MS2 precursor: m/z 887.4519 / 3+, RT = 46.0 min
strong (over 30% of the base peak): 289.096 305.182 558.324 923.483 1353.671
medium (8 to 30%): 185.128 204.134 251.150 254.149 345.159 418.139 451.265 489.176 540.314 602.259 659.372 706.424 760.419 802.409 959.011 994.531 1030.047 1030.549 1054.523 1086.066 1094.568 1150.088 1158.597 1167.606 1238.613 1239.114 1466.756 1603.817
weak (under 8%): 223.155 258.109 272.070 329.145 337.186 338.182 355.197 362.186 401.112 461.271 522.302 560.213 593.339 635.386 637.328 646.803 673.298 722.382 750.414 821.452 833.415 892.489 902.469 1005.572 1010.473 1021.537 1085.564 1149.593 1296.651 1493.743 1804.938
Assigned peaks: 185.128 -> b2, 204.134 -> y2, 223.155 -> internal LH-28, 251.150 -> internal LH, 254.149 -> internal PGV, 258.109 -> internal QE, 289.096 -> internal C(+57.02)Q, 305.182 -> y3, 329.145 -> internal QEA, 338.182 -> internal SLH, 345.159 -> b3, 355.197 -> internal TPGV, 418.139 -> internal C(+57.02)QE, 451.265 -> internal LSLH, 461.271 -> y5, 489.176 -> internal C(+57.02)QEA, 540.314 -> y6-18, 558.324 -> y6, 602.259 -> b5, 659.372 -> y7, 673.298 -> b6, 760.419 -> y8, 802.409 -> y15^2, 902.469 -> y17^2, 923.483 -> y9, 959.011 -> y18^2, 994.531 -> y19^2, 1021.537 -> y20-17^2, 1030.047 -> y20^2, 1030.549 -> y20^2 iso1, 1054.523 -> y10, 1085.564 -> y21-18^2, 1086.066 -> y21-18^2 iso1, 1094.568 -> y21^2, 1149.593 -> y11-18, 1150.088 -> y22-17^2, 1158.597 -> y22^2, 1167.606 -> y11, 1238.613 -> y23^2, 1239.114 -> y23^2 iso1, 1296.651 -> y12, 1353.671 -> y13, 1466.756 -> y14, 1493.743 -> b14, 1603.817 -> y15
What it could be:
- ALC(+57.02)QEAALSLHIGEIMYTTPGVTGK | 99%
Molecular formula: C116H190N30O37S2
Monoisotopic mass: 2659.3350 Da
Mass error: -0.4 ppm
Bonds covered: 20 of 24
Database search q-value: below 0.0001
Protein: Uncharacterized protein (CTHT_0014760, G0S1T6)
Protein positions: 410-434
Taxon: Chaetomium thermophilum

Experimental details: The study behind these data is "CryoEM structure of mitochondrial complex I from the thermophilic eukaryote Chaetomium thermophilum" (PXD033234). Sampled organism(s): Thermochaetoides thermophila. Experimental condition: material: purified mitochondrial complex I. Protease: trypsin. Fragmentation: HCD; instrument: Orbitrap Fusion Lumos.